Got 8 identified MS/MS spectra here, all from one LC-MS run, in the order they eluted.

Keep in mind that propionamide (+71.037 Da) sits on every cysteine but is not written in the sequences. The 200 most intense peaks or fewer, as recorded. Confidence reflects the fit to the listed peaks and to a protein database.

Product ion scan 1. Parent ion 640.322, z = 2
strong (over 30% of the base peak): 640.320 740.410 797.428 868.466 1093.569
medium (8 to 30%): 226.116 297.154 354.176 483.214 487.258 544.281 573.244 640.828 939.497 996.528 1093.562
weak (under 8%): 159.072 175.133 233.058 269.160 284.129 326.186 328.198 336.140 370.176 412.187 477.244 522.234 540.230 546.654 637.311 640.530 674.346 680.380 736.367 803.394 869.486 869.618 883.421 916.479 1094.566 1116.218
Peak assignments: 487.26 y5+, 544.28 y6+, 740.41 y8+, 797.43 y9+, 868.47 y10+, 939.50 y11+, 996.53 y12+, 1093.57 y13+, 284.13 b3+, 412.19 b5+, 483.21 b6+, 736.37 b9+, 522.23 b7-H2O+, 297.15 int PGAA, 354.18 int PGAAG, 1094.57 y13+ isotope
Suggested sequence: GEPGAAGPVGPSGAR - very strong

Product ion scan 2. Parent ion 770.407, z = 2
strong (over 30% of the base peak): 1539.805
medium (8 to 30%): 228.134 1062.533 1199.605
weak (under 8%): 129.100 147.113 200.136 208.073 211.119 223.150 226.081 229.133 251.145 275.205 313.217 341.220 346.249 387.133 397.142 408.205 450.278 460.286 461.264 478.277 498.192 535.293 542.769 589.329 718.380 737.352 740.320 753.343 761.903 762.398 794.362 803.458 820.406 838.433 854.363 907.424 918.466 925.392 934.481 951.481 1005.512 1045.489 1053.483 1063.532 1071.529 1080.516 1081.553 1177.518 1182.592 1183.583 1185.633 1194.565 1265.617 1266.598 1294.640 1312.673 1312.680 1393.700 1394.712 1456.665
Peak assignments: 147.11 y1+, 275.21 y2+, 346.25 y3+, 460.29 y4+, 589.33 y5+, 803.46 y7+, 1005.51 y9+, 1062.53 y10+, 1199.61 y11+, 1312.68 y12+, 228.13 b2+, 341.22 b3+, 478.28 b4+, 535.29 b5+, 737.35 b7+, 951.48 b9+, 1080.52 b10+, 1194.57 b11+, 1265.62 b12+, 1393.70 b13+, 1182.59 y11-NH3+, 820.41 b8-H2O+, 200.14 a2+, 313.22 a3+, 450.28 a4+, 761.90 parent-NH3++, 1539.81 parent+, 397.14 int HGSD, 762.40 parent-NH3++ isotope, 1063.53 y10+ isotope, 1394.71 b13+ isotope
Suggested sequence: NIIHGSDTLENAKK - very strong

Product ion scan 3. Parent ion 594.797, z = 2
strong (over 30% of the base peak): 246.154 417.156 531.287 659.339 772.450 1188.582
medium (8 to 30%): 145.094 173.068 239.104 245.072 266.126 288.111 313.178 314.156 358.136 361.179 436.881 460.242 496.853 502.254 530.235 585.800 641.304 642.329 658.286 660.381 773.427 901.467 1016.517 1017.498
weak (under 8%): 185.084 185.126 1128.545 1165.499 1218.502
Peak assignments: 246.15 y2+, 361.18 y3+, 460.24 y4+, 531.29 y5+, 659.34 y6+, 901.47 y8+, 417.16 b4+, 530.24 b5+, 658.29 b6+, 145.09 a2+, 1188.58 parent+
Suggested sequence: ATDEIQAVDAR - very strong

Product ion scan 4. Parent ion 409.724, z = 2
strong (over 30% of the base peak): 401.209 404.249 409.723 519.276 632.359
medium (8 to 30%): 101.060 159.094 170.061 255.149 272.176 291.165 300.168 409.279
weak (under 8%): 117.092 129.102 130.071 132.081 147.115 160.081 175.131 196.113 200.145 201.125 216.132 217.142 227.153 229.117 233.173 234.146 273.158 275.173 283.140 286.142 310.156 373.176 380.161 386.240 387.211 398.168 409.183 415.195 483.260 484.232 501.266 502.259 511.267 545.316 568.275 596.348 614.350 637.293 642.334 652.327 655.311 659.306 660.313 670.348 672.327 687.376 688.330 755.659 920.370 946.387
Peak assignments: 147.12 y1+, 234.15 y2+, 291.17 y3+, 404.25 y4+, 519.28 y5+, 632.36 y6+, 300.17 b2+, 415.20 b3+, 672.33 b6+, 129.10 y1-H2O+, 216.13 y2-H2O+, 273.16 y3-H2O+, 386.24 y4-H2O+, 501.27 y5-H2O+, 614.35 y6-H2O+, 272.18 a2+, 401.21 parent-NH3++, 409.72 parent++, 201.13 int LD-CO, 229.12 int LD, 159.09 imm(W)
Suggested sequence: WLDLGSK - very strong

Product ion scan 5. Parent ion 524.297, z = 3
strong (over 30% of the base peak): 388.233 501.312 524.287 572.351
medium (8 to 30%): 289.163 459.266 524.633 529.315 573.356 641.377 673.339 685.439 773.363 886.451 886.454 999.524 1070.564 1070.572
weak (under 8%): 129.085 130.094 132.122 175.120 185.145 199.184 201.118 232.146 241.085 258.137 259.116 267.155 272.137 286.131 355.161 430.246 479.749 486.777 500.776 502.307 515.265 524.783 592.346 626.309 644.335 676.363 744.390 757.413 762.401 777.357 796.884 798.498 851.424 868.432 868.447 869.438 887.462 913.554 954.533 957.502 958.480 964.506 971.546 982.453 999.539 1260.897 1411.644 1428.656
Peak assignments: 175.12 y1+, 289.16 y2+, 388.23 y3+, 501.31 y4+, 572.35 y5+, 685.44 y6+, 644.34 b5+, 773.36 b6+, 886.45 b7+, 999.54 b8+, 1070.57 b9+, 592.35 b10++, 272.14 y2-NH3+, 626.31 b5-H2O+, 868.45 b7-H2O+, 869.44 b7-NH3+, 971.55 a8+, 573.36 y5+ isotope, 887.46 b7+ isotope
Suggested sequence: KKEEEELIALVNR - very strong

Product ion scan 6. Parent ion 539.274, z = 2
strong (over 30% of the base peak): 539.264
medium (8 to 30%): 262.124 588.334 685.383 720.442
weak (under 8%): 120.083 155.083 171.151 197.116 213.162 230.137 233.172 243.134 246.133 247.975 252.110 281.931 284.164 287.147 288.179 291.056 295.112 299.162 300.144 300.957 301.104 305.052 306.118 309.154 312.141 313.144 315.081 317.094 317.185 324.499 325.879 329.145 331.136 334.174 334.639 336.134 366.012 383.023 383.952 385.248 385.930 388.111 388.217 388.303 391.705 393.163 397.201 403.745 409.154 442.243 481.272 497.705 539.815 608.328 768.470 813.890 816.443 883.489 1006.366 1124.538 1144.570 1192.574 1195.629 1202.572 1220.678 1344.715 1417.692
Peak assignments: 388.22 y4+, 588.33 y6+, 685.38 y7+, 816.44 y8+, 393.16 b3+, 284.16 y3-NH3+, 120.08 imm(F)
Suggested sequence: FNMPSISGPK - strong

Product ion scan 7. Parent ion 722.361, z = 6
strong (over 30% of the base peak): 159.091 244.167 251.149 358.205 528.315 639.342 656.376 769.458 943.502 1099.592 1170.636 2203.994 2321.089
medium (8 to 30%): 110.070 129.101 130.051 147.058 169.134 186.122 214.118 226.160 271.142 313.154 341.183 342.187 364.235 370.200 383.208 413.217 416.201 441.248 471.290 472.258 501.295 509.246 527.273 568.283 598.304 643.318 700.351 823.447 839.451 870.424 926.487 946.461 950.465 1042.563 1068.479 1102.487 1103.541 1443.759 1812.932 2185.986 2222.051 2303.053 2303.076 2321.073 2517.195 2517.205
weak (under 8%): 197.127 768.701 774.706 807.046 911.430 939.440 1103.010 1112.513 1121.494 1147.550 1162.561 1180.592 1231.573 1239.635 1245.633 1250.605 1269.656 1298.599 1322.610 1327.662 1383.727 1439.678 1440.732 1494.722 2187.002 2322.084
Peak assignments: 244.17 y2+, 358.21 y3+, 471.29 y4+, 528.32 y5+, 656.38 y6+, 769.46 y7+, 943.50 y8+, 472.26 y8++, 1042.56 y9+, 1099.59 y10+, 1170.64 y11+, 1383.73 y13+, 1812.93 y17+, 251.15 b2+, 364.24 b3+, 501.30 b4+, 946.46 b8+, 1439.68 b12+, 2222.05 b20+, 2321.09 b21+, 2517.21 b23+, 129.10 y1-H2O+, 341.18 y3-NH3+, 639.34 y6-NH3+, 926.49 y8-NH3+, 2203.99 b20-H2O+, 1102.49 b20-H2O++, 2303.08 b21-H2O+, 169.13 int VP-CO, 186.12 int VN-CO, 197.13 int VP, 214.12 int VN, 271.14 int GVN, 383.21 int PVW, 413.22 int QGLN, 110.07 imm(H), 159.09 imm(W), 2322.08 b21+ isotope
Suggested sequence: LHLHPSSCHGWIIGEHGDSSVPVWSGVNVAGVCLQGLNPK - strong

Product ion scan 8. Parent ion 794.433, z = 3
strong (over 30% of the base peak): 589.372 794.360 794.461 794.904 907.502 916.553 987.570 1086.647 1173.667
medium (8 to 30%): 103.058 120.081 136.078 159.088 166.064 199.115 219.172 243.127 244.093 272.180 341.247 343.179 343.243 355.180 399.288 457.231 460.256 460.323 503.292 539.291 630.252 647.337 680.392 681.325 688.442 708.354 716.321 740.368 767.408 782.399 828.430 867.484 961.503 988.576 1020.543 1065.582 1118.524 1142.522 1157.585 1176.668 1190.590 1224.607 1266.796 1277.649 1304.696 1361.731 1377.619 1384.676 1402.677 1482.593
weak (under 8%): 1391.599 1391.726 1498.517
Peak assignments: 916.55 y8+, 987.57 y9+, 1086.65 y10+, 1173.67 y11+, 1304.70 y12+, 1361.73 y13+, 1020.54 b9+, 539.29 b10++, 961.50 b18++, 1190.59 b11-H2O+, 1277.65 b12-H2O+, 457.23 int DLVE, 136.08 imm(Y), 988.58 y9+ isotope
Suggested sequence: LKGYTSWAIGMSVADLVESILK - strong

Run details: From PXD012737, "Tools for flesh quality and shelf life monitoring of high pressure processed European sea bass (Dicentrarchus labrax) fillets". Material from Dicentrarchus labrax was analysed. Conditions of this sample: run type: pooled QC. Digestion protease: trypsin. Mass spectrometer used: TripleTOF 5600.